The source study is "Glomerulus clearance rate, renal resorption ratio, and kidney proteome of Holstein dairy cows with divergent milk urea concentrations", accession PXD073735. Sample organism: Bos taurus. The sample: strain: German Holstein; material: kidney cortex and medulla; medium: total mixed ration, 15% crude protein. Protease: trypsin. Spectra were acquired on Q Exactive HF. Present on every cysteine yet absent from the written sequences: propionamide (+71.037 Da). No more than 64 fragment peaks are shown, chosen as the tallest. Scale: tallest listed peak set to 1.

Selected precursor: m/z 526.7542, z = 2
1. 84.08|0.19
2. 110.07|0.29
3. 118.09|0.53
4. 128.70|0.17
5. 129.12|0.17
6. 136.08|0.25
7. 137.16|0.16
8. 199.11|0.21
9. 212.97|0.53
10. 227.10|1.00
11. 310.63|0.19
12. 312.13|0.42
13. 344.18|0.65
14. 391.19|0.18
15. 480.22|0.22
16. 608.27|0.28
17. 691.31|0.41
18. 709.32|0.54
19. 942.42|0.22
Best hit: SSHPAQTPEV
ID confidence: very strong
Mods: none
Theoretical neutral mass: 1051.4934 Da
Bonds covered: 5 of 9
Organism: Bos taurus
Neutral mass: 1051.494 Da
Order not shown by the fragments: S1-H3, P4-A5, P8-E9
Peak identities: imm(H) = 110.07, y1 = 118.09, int(TP) = 199.11, int(PE) = 227.10, b3 = 312.13, y3 = 344.18, b5 = 480.22, b6 = 608.27, b7-H2O = 691.31, b7 = 709.32